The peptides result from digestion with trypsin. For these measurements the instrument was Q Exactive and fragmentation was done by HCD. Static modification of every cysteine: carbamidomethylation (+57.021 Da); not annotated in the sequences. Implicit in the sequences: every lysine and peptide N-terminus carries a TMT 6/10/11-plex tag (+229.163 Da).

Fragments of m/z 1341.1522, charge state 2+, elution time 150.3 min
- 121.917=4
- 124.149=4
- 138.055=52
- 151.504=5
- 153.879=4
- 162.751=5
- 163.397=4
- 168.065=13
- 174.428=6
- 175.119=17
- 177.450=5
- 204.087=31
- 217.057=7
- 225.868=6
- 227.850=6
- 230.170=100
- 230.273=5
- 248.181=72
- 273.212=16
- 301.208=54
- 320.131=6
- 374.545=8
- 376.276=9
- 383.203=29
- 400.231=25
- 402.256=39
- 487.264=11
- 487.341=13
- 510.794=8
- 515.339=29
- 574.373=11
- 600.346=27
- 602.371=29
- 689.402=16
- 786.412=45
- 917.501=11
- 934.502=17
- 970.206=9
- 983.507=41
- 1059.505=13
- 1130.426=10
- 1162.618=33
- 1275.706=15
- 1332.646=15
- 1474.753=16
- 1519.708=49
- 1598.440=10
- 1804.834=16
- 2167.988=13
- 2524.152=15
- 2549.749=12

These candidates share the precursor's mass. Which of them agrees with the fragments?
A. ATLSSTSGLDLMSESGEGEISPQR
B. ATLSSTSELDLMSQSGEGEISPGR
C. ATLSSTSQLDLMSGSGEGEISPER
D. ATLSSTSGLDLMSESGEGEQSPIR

A fits best.

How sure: good, 90%
Assigned peaks:
230.170 → tag ion
301.208 → b1
1519.708 → y14
786.412 → y7
402.256 → b2
1162.618 → b10
383.203 → y3-NH3
515.339 → b3
602.371 → b4
600.346 → y5
400.231 → y3
934.502 → b8
175.119 → y1
689.402 → b5
273.212 → a1
1804.834 → y17
1332.646 → p-NH3^2
1275.706 → b11
487.341 → a3
1059.505 → y10
574.373 → a4
487.264 → y4